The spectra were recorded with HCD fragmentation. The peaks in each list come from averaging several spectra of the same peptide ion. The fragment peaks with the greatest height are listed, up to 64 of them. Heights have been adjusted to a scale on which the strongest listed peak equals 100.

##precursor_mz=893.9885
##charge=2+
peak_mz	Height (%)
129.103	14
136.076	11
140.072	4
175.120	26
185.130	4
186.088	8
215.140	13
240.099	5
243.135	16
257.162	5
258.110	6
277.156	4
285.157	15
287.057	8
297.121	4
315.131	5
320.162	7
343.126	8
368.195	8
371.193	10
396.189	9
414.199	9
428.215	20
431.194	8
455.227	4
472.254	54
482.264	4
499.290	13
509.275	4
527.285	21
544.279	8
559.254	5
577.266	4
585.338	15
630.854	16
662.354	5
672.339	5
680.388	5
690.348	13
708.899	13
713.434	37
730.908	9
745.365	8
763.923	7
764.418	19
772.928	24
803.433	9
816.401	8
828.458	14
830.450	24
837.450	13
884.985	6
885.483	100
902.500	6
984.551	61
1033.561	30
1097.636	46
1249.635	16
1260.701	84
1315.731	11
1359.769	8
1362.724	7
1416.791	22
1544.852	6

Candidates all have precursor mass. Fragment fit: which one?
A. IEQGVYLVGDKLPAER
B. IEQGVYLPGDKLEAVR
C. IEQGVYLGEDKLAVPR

It's A: IEQGVYLVGDKLPAER.

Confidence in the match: confident, 99%
Peak assignments: 885.48 is y8, 1260.70 is y11, 984.55 is y9, 472.25 is y4, 1097.64 is y10, 713.43 is y6, 175.12 is y1, 772.93 is y14²⁺, 1416.79 is y13, 527.29 is b5, 428.22 is b4, 764.42 is y14-NH3²⁺, 243.14 is b2, 630.85 is y11²⁺, 285.16 is int(QGV), 585.34 is y5, 828.46 is y7, 708.90 is y13²⁺, 690.35 is b6, 499.29 is a5, 215.14 is a2, 837.45 is y15²⁺, 136.08 is imm. Y, 1315.73 is b12, 371.19 is b3, 803.43 is b7, 414.20 is int(EQGV), 1359.77 is y12, 186.09 is int(QG), 763.92 is y14-H2O²⁺, 320.16 is int(GVY), 258.11 is int(EQ), 884.99 is prec-H2O²⁺, 1544.85 is y14, 902.50 is b8, 680.39 is y12²⁺, 240.10 is int(EQ-H2O), 672.34 is b6-H2O, 662.35 is a6, 315.13 is int(EQG), 455.23 is y4-NH3, 297.12 is int(EQG-H2O), 277.16 is int(YL), 509.28 is b5-H2O